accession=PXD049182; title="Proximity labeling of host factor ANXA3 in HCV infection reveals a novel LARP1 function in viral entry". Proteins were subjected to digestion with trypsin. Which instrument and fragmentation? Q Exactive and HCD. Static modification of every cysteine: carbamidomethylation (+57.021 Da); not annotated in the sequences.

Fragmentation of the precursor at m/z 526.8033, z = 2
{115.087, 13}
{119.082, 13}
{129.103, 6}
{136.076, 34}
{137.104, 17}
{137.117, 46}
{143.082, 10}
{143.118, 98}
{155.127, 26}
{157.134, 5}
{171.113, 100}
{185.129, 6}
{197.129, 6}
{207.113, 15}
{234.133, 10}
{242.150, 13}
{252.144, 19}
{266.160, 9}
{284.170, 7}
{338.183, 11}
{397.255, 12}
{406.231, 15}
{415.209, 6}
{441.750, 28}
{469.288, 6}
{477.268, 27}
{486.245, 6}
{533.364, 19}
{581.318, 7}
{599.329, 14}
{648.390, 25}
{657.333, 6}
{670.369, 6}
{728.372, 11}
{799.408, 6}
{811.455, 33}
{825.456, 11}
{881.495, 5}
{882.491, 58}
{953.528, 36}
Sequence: VAAYDK[Label:13C(6)15N(2)]LEK[Label:13C(6)15N(2)]
Probability: 0.99
Bonds covered: 8 of 8 | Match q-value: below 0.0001 | Protein: Myosin-9 (MYH9, P35579) | Order not shown by the fragments: none
Peaks accounted for:
| m/z | ion |
|---|---|
| 115.09 | internal AA-CO |
| 136.08 | Y immonium |
| 137.12 | y1-H2O |
| 143.08 | internal AA |
| 143.12 | a2 |
| 155.13 | y1 |
| 171.11 | b2 |
| 242.15 | b3 |
| 252.14 | internal DK[Label:13C(6)15N(2)] |
| 266.16 | y2-H2O |
| 284.17 | y2 |
| 397.26 | y3 |
| 406.23 | y6++ |
| 415.21 | internal YDK[Label:13C(6)15N(2)] |
| 441.75 | y7++ |
| 477.27 | y8++ |
| 486.25 | internal AYDK[Label:13C(6)15N(2)] |
| 533.36 | y4 |
| 648.39 | y5 |
| 811.46 | y6 |
| 882.49 | y7 |
| 953.53 | y8 |